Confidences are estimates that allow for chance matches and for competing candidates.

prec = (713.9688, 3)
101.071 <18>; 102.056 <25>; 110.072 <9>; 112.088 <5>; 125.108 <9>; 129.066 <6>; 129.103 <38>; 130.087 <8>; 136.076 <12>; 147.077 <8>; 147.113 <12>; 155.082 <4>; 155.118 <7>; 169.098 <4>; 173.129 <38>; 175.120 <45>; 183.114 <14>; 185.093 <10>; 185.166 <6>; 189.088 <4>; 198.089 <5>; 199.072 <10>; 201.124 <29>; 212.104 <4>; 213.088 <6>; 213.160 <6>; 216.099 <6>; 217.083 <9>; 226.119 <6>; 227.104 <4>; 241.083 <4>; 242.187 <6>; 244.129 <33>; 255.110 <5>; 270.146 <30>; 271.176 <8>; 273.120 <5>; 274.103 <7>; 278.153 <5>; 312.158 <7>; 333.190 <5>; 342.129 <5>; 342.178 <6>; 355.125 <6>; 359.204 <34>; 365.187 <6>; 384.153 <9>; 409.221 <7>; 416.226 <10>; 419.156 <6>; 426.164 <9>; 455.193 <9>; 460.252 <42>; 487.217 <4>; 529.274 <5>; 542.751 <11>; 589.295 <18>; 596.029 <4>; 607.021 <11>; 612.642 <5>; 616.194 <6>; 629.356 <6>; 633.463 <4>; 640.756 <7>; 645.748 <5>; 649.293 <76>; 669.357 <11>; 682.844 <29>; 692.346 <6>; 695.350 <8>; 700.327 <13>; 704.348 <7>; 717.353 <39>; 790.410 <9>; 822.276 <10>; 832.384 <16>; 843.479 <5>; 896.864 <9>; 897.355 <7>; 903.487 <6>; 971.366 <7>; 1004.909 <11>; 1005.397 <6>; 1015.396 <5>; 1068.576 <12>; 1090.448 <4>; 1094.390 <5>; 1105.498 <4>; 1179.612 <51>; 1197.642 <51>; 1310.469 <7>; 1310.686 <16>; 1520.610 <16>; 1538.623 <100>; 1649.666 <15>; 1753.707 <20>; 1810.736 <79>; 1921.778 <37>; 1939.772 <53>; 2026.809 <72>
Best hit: LSEGSQPAEEEEDQETPSR, carrying a sodium ion in place of a proton (+21.982 Da) at an undetermined site (confidence 90%)
Fragment annotation:
- immonium Q, 101.071
- immonium E, 102.056
- immonium R-NH3, 112.088
- PA internal, 169.098
- a2, 173.129
- y1, 175.120
- b2-H2O, 183.114
- PS internal, 185.093
- SE-CO internal, 189.088
- SQ-H2O internal, 198.089
- SE-H2O internal, 199.072
- b2, 201.124
- SQ internal, 216.099
- SE internal, 217.083
- QP internal, 226.119
- GSQ-H2O internal, 255.110
- GSQ internal, 273.120
- SEG internal, 274.103
- b3-H2O, 312.158
- y3-NH3, 342.178
- y3, 359.204
- y4, 460.252
- y5, 589.295
- y6-NH3, 700.327
- y6, 717.353
- y7, 832.384
- y16-H2O 2+, 896.864
- y16-NH3 2+, 897.355
- y18-H2O 2+, 1004.909
- y18-NH3 2+, 1005.397
- y13-H2O, 1520.610
- y13, 1538.623
- y14-NH3, 1649.666
- y15, 1753.707
- y16, 1810.736
- y17-H2O, 1921.778
- y17, 1939.772
- y18, 2026.809

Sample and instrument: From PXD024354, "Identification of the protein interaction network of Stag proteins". The sample was sourced from Homo sapiens. Sample conditions: strain: HCT116 RAD21-mAID-mClover OsTIR1; material: chromatin-bound protein immunoprecipitate. For digestion, trypsin was used. For these measurements the instrument was Q Exactive. Fragments with a clear isotope pattern were recalculated as singly charged ions.